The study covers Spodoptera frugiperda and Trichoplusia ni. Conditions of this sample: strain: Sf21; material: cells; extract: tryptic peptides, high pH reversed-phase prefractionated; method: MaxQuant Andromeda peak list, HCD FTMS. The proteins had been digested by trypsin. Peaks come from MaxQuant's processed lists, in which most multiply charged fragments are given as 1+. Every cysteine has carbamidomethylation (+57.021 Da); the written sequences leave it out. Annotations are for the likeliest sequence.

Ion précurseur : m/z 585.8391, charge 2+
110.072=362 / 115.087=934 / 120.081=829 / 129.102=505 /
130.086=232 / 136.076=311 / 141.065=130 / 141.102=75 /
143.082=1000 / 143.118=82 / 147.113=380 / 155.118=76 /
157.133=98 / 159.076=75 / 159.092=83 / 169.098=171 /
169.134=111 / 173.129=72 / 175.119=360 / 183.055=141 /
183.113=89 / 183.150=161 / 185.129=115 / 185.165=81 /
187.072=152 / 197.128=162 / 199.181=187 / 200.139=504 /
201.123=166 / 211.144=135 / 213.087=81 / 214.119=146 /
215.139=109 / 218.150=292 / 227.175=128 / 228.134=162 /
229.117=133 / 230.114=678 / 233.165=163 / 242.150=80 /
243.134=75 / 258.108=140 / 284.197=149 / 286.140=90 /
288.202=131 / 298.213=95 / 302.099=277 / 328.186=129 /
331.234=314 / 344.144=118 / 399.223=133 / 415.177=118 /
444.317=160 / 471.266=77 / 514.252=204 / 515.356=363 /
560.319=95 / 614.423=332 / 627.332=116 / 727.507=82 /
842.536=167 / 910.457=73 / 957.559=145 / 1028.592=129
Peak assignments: b2 (143.082) | a2 (115.087) | y1-H2O (129.102) | y2-H2O (200.139) | y1 (147.113) | y5 (515.356) | y6 (614.423) | y3 (331.234) | y2 (218.150) | internal-ADD (302.099) | y1-NH3 (130.086) | y8 (842.536) | y2-NH3 (201.123) | y4 (444.317) | internal-LVA (284.197) | b3 (214.119) | y9 (957.559) | internal-AAD (258.108) | internal-DLVA (399.223) | internal-DLV (328.186) | y10 (1028.592) | internal-DDL (344.144) | internal-AIL (298.213) | y7 (727.507)
Top hit: AAADDLVAILAK, probability 99%
Elemental formula: C52H91N13O17
Protein's organism: Spodoptera frugiperda
Measured neutral mass: 1169.664 Da